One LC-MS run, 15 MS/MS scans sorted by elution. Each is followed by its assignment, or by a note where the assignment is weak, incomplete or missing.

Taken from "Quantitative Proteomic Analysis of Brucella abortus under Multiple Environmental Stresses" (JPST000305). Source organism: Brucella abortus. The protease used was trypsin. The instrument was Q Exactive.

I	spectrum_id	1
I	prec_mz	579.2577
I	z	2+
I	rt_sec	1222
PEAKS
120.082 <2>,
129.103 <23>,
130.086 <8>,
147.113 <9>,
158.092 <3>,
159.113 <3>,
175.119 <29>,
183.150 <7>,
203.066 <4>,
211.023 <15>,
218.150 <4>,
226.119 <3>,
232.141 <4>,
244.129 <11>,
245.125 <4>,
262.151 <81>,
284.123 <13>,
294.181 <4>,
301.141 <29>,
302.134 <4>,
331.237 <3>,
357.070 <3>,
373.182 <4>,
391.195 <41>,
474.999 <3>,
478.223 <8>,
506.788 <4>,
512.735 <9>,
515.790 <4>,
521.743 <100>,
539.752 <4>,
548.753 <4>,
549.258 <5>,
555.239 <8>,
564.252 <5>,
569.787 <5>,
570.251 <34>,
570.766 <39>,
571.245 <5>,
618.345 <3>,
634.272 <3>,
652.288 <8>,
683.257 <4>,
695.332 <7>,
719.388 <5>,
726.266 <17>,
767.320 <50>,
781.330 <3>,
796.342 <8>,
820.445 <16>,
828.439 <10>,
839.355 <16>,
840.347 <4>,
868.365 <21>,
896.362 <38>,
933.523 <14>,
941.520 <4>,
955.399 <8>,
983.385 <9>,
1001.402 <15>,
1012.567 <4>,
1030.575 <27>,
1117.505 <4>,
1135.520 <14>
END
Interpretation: not identified
Precursor neutral mass: 1156.501 Da

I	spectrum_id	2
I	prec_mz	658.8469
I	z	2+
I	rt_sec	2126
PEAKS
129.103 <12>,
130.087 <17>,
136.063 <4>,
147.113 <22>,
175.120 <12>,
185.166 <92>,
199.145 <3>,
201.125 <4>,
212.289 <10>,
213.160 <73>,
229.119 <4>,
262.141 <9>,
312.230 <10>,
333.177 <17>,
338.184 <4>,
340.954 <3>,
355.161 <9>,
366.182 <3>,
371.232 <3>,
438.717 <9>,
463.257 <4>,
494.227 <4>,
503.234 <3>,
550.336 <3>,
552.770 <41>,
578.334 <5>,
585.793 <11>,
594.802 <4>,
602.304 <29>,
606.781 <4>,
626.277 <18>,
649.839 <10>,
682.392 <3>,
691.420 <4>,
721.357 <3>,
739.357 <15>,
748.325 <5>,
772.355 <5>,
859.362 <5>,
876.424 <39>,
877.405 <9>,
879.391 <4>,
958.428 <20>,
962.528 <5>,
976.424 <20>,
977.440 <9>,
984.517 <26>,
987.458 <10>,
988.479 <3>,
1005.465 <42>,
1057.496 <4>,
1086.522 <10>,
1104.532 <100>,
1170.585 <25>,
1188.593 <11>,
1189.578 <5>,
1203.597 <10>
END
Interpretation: IVVEHLGVDADK with a sodium ion in place of a proton (+21.982 Da) (unlocalised)
Confidence in the match: 0.90
Precursor neutral mass: 1315.679 Da
Explained peaks: 129.103 y1-H2O, 130.087 y1-NH3, 147.113 y1, 185.166 a2, 199.145 int. VV, 201.125 int. VE-CO, 213.160 b2, 229.119 int. VE, 262.141 y2, 312.230 b3, 333.177 y3, 438.717 y8++, 494.227 y9-H2O++, 503.234 y9++, 550.336 a5, 552.770 y10++, 578.334 b5, 585.793 b11++, 602.304 y11++, 626.277 y6, 649.839 prec-H2O++, 691.420 b6, 721.357 y7-H2O, 739.357 y7, 876.424 y8, 984.517 b9, 987.458 y9-H2O, 1005.465 y9, 1086.522 y10-H2O, 1104.532 y10, 1170.585 b11, 1203.597 y11

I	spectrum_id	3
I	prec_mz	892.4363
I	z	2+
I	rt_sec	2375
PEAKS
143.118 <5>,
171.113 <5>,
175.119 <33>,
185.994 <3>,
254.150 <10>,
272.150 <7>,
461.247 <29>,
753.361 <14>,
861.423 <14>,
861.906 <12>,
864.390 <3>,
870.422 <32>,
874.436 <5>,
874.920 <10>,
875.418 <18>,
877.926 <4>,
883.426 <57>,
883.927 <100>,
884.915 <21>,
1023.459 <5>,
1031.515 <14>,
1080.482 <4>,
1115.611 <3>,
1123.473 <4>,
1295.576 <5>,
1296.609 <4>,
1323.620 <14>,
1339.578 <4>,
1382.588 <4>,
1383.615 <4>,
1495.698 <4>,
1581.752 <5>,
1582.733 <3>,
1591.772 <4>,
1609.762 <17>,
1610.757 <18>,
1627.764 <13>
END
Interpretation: GITISTAHVEYETANR + a sodium ion in place of a proton (+21.982 Da) (site open)
Confidence in the match: 0.40
Precursor neutral mass: 1782.858 Da
Explained peaks: 143.118 a2, 171.113 b2, 175.119 y1, 254.150 b3-H2O, 461.247 y4, 753.361 y6, 883.426 prec-H2O++, 883.927 prec-NH3++, 1031.515 b10, 1123.473 y9-NH3, 1295.576 y11-NH3, 1323.620 b12, 1382.588 y12-NH3, 1495.698 b14, 1581.752 a15, 1609.762 b15, 1610.757 b15 M+1

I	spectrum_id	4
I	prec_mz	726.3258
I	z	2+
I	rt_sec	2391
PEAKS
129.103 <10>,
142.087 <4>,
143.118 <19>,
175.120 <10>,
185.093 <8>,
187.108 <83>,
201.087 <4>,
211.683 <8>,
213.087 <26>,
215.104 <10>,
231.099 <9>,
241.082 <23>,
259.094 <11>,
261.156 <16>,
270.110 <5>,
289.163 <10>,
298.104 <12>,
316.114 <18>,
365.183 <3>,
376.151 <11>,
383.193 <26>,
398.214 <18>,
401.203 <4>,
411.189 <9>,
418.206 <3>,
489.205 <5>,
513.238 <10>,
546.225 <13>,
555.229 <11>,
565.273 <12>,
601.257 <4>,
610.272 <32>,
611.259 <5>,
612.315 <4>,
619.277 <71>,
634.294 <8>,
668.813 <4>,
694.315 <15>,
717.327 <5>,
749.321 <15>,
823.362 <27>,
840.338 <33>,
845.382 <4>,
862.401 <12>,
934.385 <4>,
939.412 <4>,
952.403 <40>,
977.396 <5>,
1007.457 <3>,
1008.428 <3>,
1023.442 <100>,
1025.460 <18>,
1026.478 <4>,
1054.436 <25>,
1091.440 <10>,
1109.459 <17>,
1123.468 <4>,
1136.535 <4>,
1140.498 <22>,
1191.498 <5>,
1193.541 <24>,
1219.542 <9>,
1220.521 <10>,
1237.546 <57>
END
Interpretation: DVPDYIDVDHNK + a sodium ion in place of a proton (+21.982 Da) (site open)
Confidence in the match: 0.90
Precursor neutral mass: 1450.637 Da
Explained peaks: 129.103 y1-H2O, 185.093 int. PD-CO, 187.108 a2, 213.087 int. PD, 215.104 b2, 261.156 y2, 376.151 int. PDY, 398.214 y3, 513.238 y4, 610.272 y10-H2O++, 612.315 y5, 619.277 y10++, 668.813 y11++, 717.327 prec-H2O++, 749.321 y6, 840.338 b7, 845.382 y7-NH3, 862.401 y7, 939.412 b8, 1007.457 y8-H2O, 1008.428 y8-NH3, 1025.460 y8, 1054.436 b9, 1123.468 y9-NH3, 1140.498 y9, 1191.498 b10, 1219.542 y10-H2O, 1220.521 y10-NH3, 1237.546 y10

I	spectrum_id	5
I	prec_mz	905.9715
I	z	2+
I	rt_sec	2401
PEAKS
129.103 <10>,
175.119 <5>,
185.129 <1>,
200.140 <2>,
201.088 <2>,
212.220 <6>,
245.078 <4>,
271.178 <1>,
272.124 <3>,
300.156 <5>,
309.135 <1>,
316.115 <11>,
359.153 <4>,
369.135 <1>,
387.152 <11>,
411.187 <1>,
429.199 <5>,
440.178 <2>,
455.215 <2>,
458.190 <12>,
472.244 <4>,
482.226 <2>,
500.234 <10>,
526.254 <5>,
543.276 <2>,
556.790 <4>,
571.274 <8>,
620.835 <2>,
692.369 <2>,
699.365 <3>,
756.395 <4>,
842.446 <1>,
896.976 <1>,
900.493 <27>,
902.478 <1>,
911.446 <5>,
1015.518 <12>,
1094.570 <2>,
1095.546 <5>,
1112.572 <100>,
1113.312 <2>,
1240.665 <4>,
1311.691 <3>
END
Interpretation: LADEAAKPN(deam)GGNLAEAIR
Confidence in the match: 0.99
Precursor neutral mass: 1809.928 Da | Order not fixed by the main ion series: L1-A2, G10-I17
Explained peaks: 175.119 y1, 185.129 b2, 200.140 int. AK, 201.088 int. EA, 245.078 int. DE, 271.178 y2-NH3, 272.124 int. EAA, 300.156 b3, 316.115 int. ADE, 387.152 int. ADEA, 411.187 b4-H2O, 429.199 b4, 472.244 a5, 482.226 b5-H2O, 500.234 b5, 543.276 a6, 556.790 y11++, 571.274 b6, 620.835 y12++, 699.365 b7, 756.395 y15++, 900.493 y9, 911.446 b9, 1015.518 y10, 1094.570 y11-H2O, 1095.546 y11-NH3, 1112.572 y11, 1240.665 y12, 1311.691 y13

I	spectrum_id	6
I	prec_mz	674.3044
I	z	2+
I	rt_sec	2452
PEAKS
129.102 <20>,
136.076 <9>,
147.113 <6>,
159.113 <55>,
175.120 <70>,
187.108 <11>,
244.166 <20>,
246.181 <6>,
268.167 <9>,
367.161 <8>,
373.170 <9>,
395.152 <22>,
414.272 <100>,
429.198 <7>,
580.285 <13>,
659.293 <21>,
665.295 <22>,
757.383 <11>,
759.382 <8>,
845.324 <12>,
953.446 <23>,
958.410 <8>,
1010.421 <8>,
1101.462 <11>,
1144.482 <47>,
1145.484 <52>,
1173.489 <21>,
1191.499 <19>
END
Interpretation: SVGELMENQYR, carrying a sodium ion in place of a proton (+21.982 Da) at an undetermined site
Confidence in the match: 0.90
Precursor neutral mass: 1346.594 Da
Explained peaks: 136.076 imm(Y), 159.113 a2, 175.120 y1, 187.108 b2, 367.161 a4, 395.152 b4, 580.285 y4, 665.295 prec-H2O++, 953.446 y7, 1010.421 b9, 1144.482 y9-NH3, 1145.484 a10, 1173.489 b10

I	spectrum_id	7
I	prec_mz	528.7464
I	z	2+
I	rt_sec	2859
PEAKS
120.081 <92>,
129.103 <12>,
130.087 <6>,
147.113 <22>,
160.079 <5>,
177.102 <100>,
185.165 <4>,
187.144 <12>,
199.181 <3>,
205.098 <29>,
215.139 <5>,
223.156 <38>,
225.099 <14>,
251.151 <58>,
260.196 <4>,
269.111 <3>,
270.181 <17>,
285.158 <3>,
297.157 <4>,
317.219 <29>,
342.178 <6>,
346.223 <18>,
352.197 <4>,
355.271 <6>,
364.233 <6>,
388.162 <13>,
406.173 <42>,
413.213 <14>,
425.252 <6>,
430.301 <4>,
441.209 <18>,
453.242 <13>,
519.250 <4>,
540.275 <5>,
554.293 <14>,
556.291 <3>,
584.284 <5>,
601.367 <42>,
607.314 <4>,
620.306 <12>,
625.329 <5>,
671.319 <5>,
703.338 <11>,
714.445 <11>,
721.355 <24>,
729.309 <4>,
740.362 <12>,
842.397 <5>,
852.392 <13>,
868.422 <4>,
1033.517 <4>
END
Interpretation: GFMTTIHSY
Confidence in the match: 0.99
Precursor neutral mass: 1055.478 Da | Order not fixed by the main ion series: G1-F2, S8-Y9
Explained peaks: 120.081 imm(F), 177.102 a2, 187.144 int. TI-CO, 205.098 b2, 215.139 int. TI, 223.156 int. IH-CO, 225.099 int. HS, 251.151 int. IH, 269.111 y2, 352.197 int. TIH, 388.162 y3-H2O, 406.173 y3, 519.250 y4, 620.306 y5, 703.338 y6-H2O, 721.355 y6, 852.392 y7

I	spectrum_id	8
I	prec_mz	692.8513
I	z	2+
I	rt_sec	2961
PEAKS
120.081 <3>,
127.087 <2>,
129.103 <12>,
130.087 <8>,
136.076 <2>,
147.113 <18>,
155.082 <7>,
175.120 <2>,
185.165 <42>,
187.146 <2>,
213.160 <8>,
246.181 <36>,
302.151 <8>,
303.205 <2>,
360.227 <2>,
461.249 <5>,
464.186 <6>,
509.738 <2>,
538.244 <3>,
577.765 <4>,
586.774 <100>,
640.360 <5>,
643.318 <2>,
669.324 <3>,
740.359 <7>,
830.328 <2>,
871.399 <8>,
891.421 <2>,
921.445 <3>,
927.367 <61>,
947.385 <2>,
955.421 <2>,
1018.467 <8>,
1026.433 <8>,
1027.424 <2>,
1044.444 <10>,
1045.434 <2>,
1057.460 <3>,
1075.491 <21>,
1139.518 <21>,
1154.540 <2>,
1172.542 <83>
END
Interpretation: VIPGFMAQTGDVK and a sodium ion in place of a proton (+21.982 Da), position not fixed by the fragments
Confidence in the match: 0.90
Precursor neutral mass: 1383.688 Da
Explained peaks: 120.081 imm(F), 127.087 int. PG-CO, 129.103 y1-H2O, 130.087 y1-NH3, 147.113 y1, 155.082 int. PG, 185.165 a2, 213.160 b2, 246.181 y2, 302.151 int. PGF, 509.738 y9++, 538.244 y10++, 577.765 y11-H2O++, 586.774 y11++, 643.318 y12++, 669.324 y6, 740.359 y7, 871.399 y8, 1018.467 y9, 1075.491 y10, 1139.518 b11, 1154.540 y11-H2O, 1172.542 y11

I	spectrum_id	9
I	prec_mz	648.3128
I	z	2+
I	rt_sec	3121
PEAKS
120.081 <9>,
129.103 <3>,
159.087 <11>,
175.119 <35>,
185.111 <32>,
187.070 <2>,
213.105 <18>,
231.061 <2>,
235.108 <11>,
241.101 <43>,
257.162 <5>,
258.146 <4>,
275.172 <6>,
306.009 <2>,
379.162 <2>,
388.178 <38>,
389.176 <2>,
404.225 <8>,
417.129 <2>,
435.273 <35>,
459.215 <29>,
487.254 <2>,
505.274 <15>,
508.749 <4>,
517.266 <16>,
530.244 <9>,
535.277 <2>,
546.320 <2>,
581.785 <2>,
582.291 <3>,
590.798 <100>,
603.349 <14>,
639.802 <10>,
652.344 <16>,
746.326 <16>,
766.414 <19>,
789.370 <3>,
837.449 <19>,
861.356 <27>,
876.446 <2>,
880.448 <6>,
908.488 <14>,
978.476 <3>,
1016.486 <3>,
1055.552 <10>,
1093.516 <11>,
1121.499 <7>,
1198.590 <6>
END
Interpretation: no confident match
Precursor neutral mass: 1294.611 Da

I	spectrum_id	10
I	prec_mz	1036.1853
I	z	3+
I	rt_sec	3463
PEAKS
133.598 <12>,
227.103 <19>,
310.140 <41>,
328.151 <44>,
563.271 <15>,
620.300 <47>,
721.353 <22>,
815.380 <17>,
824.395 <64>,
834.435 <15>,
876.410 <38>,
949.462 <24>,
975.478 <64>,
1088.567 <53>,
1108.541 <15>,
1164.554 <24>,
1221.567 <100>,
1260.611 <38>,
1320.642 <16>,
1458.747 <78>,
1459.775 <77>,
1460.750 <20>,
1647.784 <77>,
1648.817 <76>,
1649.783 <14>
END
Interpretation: KSSEMALEVIN(deam)GVVPETVGGSADLTGSNNTK selected as M+1
Confidence in the match: 0.90
Precursor neutral mass: 3105.534 Da (M+1 peak) | Order not fixed by the main ion series: K1-E8, N11-G12, P15-T17, G20-A22, S27-K31
Explained peaks: 227.103 int. PE, 310.140 int. PET-H2O, 328.151 int. PET, 563.271 y5, 620.300 y6, 721.353 y7, 815.380 y17-H2O++, 824.395 y17++, 834.435 y8, 876.410 b8, 949.462 y9, 975.478 b9, 1088.567 b10, 1164.554 y12, 1221.567 y13, 1260.611 b12, 1320.642 y14, 1458.747 b14, 1647.784 y17

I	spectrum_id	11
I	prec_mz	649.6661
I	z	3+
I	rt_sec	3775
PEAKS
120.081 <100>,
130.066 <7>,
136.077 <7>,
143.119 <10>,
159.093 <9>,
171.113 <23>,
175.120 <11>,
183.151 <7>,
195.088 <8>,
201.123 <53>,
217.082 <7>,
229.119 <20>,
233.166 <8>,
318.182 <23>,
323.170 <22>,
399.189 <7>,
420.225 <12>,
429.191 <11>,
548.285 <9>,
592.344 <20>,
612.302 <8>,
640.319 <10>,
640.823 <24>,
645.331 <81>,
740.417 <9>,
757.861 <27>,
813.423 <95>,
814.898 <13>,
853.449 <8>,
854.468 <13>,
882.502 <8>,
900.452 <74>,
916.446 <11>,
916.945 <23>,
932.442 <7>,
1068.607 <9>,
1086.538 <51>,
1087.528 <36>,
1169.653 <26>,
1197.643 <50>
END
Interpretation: IGFLSFGHWSPAPQSGTR selected as M+2
Confidence in the match: 0.99
Precursor neutral mass: 1945.976 Da (M+2 peak) | Order not fixed by the main ion series: S5-G7, P11-A12, S15-T17
Explained peaks: 120.081 imm(F), 143.119 a2, 159.093 imm(W), 171.113 b2, 175.120 y1, 195.088 int. GH, 201.123 int. LS, 318.182 b3, 323.170 y6++, 420.225 y4, 429.191 int. SFGH, 548.285 y5, 612.302 y11++, 645.331 y6, 757.861 y14++, 813.423 y8, 900.452 y9, 916.446 y17++, 916.945 y17++ M+1, 1086.538 y10

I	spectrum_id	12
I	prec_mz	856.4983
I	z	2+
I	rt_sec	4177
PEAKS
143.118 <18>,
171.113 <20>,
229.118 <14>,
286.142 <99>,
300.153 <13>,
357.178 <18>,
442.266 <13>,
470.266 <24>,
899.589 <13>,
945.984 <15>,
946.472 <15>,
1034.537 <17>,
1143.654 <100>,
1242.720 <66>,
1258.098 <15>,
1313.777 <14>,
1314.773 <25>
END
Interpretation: GIDLAVN(deam)EVVAELLKK
Confidence in the match: 0.85
Precursor neutral mass: 1710.982 Da | Order not fixed by the main ion series: G1-I2, N7-E8, V9-K16
Explained peaks: 143.118 a2, 171.113 b2, 229.118 int. ID, 286.142 b3, 300.153 int. DLA, 442.266 a5, 470.266 b5, 899.589 y8, 1143.654 y10, 1242.720 y11, 1313.777 y12

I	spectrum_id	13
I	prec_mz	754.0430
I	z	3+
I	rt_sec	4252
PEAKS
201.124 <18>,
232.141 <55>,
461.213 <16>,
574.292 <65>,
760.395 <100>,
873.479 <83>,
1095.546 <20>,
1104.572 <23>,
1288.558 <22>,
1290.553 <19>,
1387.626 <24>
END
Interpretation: AAMDYLHGLSGN(deam)GVLSVLNDGR
Confidence in the match: 0.90
Precursor neutral mass: 2259.107 Da | Order not fixed by the main ion series: A1-G13, S16-V17, N19-D20, G21-R22
Explained peaks: 201.124 int. LS, 232.141 y2, 461.213 y4, 574.292 y5, 760.395 y7, 873.479 y8, 1288.558 b13, 1387.626 b14

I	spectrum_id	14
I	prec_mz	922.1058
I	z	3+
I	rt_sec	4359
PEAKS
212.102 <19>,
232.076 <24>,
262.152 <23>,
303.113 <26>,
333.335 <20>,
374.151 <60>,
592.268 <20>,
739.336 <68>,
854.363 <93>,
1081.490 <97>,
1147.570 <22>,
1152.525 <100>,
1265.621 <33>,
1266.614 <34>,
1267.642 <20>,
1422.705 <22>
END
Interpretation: AC(cam)AAIEDANPSIEGVLANIDFNSESR selected as M+1
Confidence in the match: 0.90
Precursor neutral mass: 2763.296 Da (M+1 peak) | Order not fixed by the main ion series: A1-C2, I5-V15, N18-I19, N22-E24, S25-R26
Explained peaks: 212.102 int. NP, 232.076 b2, 262.152 y2, 303.113 b3, 374.151 b4, 592.268 y5, 739.336 y6, 854.363 y7, 1081.490 y9, 1152.525 y10, 1265.621 y11, 1266.614 y24++

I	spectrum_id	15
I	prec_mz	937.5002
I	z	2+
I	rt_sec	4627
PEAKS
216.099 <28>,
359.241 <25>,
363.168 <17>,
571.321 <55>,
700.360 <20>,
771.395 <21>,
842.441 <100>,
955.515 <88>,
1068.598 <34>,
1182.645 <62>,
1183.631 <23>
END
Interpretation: AMVEFLNLIAAEPDIAR selected as M+1
Confidence in the match: 0.99
Precursor neutral mass: 1872.986 Da (M+1 peak) | Order not fixed by the main ion series: A1-L6, P13-D14, I15-R17
Explained peaks: 359.241 y3, 571.321 y5, 700.360 y6, 771.395 y7, 842.441 y8, 955.515 y9, 1068.598 y10, 1182.645 y11